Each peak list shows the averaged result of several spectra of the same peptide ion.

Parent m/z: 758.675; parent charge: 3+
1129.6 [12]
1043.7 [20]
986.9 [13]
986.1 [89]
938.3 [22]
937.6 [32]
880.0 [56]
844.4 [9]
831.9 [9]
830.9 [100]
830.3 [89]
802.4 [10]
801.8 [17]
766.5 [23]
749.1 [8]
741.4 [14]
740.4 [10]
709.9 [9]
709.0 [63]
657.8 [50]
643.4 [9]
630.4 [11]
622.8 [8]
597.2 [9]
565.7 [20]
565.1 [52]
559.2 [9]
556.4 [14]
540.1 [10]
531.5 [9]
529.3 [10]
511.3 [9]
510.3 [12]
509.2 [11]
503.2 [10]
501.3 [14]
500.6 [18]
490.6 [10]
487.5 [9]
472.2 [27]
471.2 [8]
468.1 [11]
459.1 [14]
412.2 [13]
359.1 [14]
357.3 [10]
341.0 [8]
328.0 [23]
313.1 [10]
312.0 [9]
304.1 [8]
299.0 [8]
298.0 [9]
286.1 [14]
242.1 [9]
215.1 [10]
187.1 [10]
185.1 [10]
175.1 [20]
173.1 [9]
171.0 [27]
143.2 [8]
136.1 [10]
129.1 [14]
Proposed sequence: STDPDVGADTADGEVPEEASRR
Estimated probability: 99%
Competing matches: n/a
PTMs: none | Formula: C90H144N28O41 | Monoisotopic mass: 2273.0044 Da | Intensity explained: 47% | Bond coverage: 12 of 21 | Order not shown by the fragments: S1-T2, T10-A11, G13-V15, P16-R21
Peak labels:
| m/z | ion |
|---|---|
| 171.0 | b2-18 |
| 175.1 | y1 |
| 286.1 | b3-18 |
| 304.1 | b3 |
| 472.2 | y4-17 or y8^2+ |
| 597.2 | b6-18 |
| 622.8 | y11^2+ |
| 657.8 | y19^3+ or b14-18^2+ |
| 709.0 | y13^2+ |
| 766.5 | y14^2+ |
| 801.8 | y15^2+ |
| 830.3 | y16^2+ |
| 844.4 | y7 |
| 880.0 | y17^2+ |
| 937.6 | y18^2+ |
| 986.1 | y19^2+ |
| 1043.7 | y20^2+ |
| 1129.6 | y10 |

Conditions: Derived from Zea mays. Fragmentation used: HCD. Low-resolution MS/MS; allow 0.5 m/z on fragment masses.